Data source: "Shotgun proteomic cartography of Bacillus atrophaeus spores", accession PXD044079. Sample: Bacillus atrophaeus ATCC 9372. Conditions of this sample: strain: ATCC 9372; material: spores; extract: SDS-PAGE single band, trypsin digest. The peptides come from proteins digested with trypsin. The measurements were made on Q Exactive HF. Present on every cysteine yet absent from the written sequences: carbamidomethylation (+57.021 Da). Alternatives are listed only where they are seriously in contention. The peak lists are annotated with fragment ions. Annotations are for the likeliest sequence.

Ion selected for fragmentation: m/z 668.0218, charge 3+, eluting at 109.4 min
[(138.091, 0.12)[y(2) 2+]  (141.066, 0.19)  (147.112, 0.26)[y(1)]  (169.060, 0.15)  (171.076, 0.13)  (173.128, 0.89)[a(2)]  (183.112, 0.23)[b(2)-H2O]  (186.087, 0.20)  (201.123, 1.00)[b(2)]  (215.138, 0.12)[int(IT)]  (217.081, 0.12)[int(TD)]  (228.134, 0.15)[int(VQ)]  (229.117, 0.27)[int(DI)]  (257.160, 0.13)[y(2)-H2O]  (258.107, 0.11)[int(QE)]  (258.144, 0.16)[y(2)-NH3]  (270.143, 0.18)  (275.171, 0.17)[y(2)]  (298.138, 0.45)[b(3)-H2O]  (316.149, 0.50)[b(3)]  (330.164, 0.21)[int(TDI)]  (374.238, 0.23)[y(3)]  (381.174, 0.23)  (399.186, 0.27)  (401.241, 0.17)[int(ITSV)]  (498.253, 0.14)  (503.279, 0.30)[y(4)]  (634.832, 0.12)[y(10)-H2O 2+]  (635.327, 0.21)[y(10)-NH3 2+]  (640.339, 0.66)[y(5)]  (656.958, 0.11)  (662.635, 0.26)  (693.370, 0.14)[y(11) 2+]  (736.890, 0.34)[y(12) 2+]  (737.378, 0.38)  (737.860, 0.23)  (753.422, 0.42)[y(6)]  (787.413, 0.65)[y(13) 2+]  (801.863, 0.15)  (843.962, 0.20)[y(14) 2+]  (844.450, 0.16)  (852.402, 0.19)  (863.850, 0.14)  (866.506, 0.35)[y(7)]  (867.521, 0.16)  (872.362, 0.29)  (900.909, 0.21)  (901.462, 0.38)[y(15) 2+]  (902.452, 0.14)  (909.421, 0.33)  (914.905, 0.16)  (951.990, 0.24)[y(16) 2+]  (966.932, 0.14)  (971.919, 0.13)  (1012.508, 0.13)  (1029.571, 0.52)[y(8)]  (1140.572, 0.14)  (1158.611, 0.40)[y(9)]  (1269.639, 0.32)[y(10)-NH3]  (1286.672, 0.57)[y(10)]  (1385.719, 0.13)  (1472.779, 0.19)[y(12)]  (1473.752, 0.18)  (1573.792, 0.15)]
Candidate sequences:
#1 VTDITSVQEYLLHEVQK 99%
Elemental formula: C89H144N22O30
Share of listed intensity explained: 68%
Bond coverage: 16 of 16
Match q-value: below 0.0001
Protein: DNA-directed RNA polymerase subunit beta' (rpoC, A0ABM5M3F4)
Position in protein: 1037-1053
Precursor neutral mass: 2001.044 Da